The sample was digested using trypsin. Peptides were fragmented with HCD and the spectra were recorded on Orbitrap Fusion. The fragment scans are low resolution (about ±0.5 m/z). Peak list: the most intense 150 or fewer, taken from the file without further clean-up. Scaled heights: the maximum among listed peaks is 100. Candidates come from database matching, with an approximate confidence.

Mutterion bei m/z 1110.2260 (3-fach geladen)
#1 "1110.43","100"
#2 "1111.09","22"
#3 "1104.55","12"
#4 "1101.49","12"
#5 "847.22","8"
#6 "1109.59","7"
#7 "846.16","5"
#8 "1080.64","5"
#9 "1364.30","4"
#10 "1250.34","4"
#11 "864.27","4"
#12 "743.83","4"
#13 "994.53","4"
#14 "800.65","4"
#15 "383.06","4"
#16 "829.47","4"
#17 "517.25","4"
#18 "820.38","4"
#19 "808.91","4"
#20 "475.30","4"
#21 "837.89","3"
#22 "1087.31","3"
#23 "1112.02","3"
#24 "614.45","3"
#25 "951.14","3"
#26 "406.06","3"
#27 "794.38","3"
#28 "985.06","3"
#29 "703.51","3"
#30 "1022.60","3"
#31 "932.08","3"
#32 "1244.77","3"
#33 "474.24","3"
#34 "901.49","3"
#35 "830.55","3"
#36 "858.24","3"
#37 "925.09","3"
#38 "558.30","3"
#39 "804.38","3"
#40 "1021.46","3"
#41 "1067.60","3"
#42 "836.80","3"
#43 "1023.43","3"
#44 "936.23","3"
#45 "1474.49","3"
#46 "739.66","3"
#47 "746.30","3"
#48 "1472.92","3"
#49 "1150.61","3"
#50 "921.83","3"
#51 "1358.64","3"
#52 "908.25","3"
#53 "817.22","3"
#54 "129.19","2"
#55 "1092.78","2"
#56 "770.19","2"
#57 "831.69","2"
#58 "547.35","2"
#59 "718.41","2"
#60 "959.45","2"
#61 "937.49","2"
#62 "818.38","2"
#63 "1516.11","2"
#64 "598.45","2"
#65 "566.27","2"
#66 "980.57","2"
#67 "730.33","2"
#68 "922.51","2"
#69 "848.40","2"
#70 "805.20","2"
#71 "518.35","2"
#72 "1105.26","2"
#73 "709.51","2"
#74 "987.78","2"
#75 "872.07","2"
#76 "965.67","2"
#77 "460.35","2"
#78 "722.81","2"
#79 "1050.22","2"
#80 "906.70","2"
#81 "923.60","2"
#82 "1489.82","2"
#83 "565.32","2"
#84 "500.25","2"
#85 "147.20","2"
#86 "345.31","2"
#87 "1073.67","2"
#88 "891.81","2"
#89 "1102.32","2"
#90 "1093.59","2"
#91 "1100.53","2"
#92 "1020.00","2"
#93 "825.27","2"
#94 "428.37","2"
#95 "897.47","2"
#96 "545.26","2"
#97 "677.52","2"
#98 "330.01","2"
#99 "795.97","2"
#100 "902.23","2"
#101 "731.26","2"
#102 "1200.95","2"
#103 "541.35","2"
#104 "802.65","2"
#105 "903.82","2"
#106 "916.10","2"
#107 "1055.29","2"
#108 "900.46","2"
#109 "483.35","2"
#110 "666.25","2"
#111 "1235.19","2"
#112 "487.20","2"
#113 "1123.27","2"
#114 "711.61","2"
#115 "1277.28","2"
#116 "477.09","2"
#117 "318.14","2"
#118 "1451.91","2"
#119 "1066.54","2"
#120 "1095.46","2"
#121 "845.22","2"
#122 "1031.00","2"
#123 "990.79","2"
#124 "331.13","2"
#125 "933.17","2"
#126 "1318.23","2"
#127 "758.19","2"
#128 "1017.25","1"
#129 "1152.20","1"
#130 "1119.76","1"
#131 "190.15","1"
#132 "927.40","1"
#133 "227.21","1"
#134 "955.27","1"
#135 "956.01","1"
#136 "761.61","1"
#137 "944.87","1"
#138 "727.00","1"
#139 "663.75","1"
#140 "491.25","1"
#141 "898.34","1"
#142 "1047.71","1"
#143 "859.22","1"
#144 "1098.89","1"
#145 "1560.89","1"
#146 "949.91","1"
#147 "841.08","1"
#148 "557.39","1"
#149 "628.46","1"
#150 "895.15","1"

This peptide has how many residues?
Length: 32 residues.

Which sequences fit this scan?
KVASSEEVAQVGTISANGDKEIGEMIAHAMQK - highly likely

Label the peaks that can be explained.
y1: 147.20
y3: 406.06
y4: 477.09
y5: 614.45
y15++: 829.47
y18++: 965.67
y21++: 1101.49
y22++: 1150.61
y24++: 1250.34
y26++: 1364.30
b9: 901.49
b24++: 1200.95
parent-H2O+++: 1104.55